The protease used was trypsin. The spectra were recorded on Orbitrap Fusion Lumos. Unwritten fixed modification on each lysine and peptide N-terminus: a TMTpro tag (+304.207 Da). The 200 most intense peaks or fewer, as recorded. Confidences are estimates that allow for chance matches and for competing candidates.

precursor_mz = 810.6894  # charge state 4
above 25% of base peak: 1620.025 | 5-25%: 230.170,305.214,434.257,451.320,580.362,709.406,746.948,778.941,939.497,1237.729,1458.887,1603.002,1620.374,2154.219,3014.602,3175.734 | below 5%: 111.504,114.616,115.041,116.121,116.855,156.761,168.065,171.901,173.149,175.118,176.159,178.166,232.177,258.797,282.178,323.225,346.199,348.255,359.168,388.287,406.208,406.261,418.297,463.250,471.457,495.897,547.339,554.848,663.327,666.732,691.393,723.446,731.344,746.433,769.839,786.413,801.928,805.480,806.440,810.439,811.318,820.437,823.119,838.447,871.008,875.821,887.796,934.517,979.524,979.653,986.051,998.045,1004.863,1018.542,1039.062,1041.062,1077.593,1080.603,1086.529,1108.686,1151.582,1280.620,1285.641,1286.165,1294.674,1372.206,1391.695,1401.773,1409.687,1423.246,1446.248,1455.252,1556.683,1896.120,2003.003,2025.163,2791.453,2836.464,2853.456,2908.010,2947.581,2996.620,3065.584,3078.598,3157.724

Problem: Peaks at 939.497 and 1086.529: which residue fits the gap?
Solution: Measured gap 147.032 versus residue mass 147.035: a match to methionine (M) with oxidation.

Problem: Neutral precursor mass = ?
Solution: 3238.728 Da, found by subtracting 1.00728 from the m/z and multiplying the difference by 4.

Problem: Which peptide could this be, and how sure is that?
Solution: EIKEEPKEEEM(ox)TEEEK
Estimated probability: 0.99

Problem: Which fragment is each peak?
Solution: y1 451.320, b5 1237.729, y3 709.406, parent 2+ 1620.374, y2 580.362, tag ion 305.214, b1 434.257, b10 2154.219, y5 939.497, y4 838.447, y3-H2O 691.393, b3 979.653, y8-CH4SO 1280.620, b2 547.339, b9 2025.163, b4 2+ 554.848, y4-H2O 820.437, b4 1108.686, parent-NH3 4+ 806.440, b8 1896.120, y6 1086.529, y11 2003.003, a1 406.261, y3-H2O 2+ 346.199

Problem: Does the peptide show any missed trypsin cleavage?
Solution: 2, after K3 and K7.

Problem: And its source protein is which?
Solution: Transcription elongation regulator 1 (Tcerg1, Q8CGF7), residues 503 to 518.

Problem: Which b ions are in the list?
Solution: b1, b2, b3, b4, b5, b8, b9 and b10.